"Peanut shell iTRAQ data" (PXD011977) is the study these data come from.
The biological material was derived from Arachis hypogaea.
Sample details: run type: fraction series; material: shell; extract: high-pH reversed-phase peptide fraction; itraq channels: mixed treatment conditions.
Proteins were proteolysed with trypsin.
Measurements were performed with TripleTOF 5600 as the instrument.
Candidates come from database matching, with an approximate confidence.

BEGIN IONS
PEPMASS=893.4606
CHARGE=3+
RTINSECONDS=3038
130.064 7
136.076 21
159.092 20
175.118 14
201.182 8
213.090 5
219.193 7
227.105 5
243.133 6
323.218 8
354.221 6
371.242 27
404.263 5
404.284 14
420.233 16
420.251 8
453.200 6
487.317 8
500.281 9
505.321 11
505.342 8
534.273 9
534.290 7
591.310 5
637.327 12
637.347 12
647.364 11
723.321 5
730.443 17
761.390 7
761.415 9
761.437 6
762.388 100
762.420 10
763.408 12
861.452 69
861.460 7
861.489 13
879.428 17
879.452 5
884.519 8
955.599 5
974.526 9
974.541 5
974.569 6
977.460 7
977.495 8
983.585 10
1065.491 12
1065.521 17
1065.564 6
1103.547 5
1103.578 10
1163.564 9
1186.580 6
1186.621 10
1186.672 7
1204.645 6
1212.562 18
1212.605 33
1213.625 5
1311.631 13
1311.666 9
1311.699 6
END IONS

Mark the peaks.
y1 at 175.118 | y3 at 371.242 | y4 at 500.281 | y5 at 637.347 | y7 at 879.452 | y8 at 1065.521 | y9 at 1212.605 | y10 at 1311.666 | b1 at 420.233 | b3 at 534.290 | b4 at 647.364 | b5 at 762.388 | b6 at 861.460 | b7 at 974.541 | b8 at 1103.578 | b9 at 1204.645 | b9-H2O at 1186.621 | IE internal at 243.133 | imm(Y) at 136.076 | imm(W) at 159.092

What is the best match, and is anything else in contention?
[iTRAQ8plex]-DGGLDVIETYVFWNQHEPVR, very high

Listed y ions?
y1, y3, y4, y5, y7, y8, y9 and y10.

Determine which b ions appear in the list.
b1, b3, b4, b5, b6, b7, b8 and b9.

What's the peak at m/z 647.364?
The ion observed at m/z 647.364 is b4. It represents the first 4 residues (DGGL), charge 1+.